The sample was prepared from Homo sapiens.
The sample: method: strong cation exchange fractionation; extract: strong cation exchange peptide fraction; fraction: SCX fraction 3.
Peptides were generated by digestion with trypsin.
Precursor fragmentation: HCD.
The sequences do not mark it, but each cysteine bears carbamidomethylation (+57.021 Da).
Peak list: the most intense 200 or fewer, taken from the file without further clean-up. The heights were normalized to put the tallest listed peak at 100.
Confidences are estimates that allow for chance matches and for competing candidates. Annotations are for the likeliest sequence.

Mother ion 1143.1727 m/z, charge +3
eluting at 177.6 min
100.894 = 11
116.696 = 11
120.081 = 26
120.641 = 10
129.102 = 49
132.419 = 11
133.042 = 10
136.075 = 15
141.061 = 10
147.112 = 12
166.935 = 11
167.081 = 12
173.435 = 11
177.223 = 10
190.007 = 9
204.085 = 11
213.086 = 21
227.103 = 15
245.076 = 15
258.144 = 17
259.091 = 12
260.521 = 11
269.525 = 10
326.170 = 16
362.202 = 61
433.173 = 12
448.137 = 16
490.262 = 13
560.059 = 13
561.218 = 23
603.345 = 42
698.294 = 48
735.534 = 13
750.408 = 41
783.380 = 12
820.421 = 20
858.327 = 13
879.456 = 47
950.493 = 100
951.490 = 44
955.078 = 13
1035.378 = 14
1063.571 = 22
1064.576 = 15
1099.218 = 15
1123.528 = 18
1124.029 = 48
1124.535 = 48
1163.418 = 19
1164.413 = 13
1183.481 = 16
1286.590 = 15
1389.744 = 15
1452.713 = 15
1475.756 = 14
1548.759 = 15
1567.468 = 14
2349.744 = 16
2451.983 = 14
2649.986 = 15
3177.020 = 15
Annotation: 120.081 F immonium, 129.102 y1-H2O, 133.042 C(cam) immonium, 147.112 y1, 258.144 y2-NH3, 326.170 int(PDL), 362.202 y3, 490.262 y4, 603.345 y5, 698.294 int(PEENLD), 750.408 y6, 879.456 y7, 950.493 y8, 951.490 y8 isotope, 1035.378 b9-NH3, 1063.571 y9, 1064.576 y9 isotope, 1123.528 y19^2, 1124.029 y19^2 isotope, 1124.535 y19^2 2nd isotope, 1163.418 b10-H2O, 1164.413 b10-H2O isotope, 1548.759 y13
Candidates, best first: {"GFSDEDNTWEPEENLDCPDLIAEFLQSQK selected as M+1": 0.85}
Theoretical neutral mass: 3425.4882 Da
Explained intensity: 59%
Protein match: Chromobox protein homolog 1 (CBX1, P83916)
Precursor neutral mass: 3426.496 Da (M+1 peak)